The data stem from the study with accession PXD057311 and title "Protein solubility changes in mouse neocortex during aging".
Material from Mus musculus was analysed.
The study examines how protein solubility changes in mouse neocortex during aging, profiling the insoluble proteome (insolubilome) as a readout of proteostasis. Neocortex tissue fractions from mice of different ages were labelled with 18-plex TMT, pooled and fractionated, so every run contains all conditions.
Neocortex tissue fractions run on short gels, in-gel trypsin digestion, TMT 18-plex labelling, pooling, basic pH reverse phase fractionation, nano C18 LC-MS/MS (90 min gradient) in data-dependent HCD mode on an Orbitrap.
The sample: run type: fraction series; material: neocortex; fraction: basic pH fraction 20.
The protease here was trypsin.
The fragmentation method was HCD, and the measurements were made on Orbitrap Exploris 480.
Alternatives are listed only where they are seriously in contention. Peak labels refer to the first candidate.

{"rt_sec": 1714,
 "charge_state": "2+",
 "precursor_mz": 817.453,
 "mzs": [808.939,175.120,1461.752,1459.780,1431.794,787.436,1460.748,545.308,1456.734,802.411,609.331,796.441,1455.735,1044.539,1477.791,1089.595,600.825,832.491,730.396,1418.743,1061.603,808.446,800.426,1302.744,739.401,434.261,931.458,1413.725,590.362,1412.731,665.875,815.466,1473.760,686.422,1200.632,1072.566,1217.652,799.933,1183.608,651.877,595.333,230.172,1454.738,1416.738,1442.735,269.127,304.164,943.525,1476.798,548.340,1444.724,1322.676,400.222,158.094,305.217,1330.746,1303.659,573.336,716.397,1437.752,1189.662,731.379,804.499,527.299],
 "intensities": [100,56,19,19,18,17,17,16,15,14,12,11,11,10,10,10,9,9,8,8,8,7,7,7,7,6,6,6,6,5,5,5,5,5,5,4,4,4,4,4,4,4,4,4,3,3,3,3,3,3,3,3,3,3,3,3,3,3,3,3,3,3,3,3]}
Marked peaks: 175.12 [y_1], 304.16 [y_2], 545.31 [y_4], 802.41 [y_6], 931.46 [y_7], 1044.54 [y_8], 1200.63 [y_9], 600.83 [y_9^2+], 434.26 [b_1], 590.36 [b_2], 832.49 [b_4], 1089.60 [b_6], 1217.65 [b_7], 609.33 [b_7^2+], 1330.75 [b_8], 665.88 [b_8^2+], 1459.78 [b_9], 730.40 [b_9^2+], 158.09 [y_1-17], 400.22 [y_3-17], 527.30 [y_4-18], 1183.61 [y_9-17], 573.34 [b_2-17], 686.42 [b_3-17], 815.47 [b_4-17], 943.53 [b_5-17], 1072.57 [b_6-17], 804.50 [a_4], 1061.60 [a_6], 1189.66 [a_7], 1302.74 [a_8], 1431.79 [a_9], 808.45 [parent-18^2+], 808.94 [parent-17^2+], 305.22 [intact tag]
Rank 1: (tmtpro)-ERLEQEQLER - firm, 99%
Intensity explained: 67%
Backbone bonds with an ion: 8 of 9
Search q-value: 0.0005
Order taken from the database: Q5-E6